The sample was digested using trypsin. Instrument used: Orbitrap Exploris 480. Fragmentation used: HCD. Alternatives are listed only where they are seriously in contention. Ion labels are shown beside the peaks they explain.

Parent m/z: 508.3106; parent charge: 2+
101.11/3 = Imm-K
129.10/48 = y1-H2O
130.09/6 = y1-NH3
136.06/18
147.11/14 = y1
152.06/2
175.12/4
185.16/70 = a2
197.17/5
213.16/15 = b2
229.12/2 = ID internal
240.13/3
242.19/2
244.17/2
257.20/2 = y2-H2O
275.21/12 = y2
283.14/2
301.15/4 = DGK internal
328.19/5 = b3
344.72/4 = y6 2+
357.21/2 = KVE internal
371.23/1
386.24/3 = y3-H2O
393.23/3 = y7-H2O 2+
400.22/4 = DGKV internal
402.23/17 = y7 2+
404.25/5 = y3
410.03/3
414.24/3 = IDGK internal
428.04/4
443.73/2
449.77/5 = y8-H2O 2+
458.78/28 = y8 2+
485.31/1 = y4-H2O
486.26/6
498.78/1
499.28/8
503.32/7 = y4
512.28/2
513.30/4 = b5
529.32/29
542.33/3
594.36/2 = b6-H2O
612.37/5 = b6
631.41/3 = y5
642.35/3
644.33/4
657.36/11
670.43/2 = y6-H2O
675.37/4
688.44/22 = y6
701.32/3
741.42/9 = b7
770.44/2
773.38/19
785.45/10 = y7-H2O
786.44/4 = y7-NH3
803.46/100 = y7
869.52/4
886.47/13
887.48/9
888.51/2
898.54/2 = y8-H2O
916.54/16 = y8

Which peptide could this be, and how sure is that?
1. VIDGKVEKK	99%

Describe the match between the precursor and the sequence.
m/z (calc) = 508.3109; error = -0.7 ppm.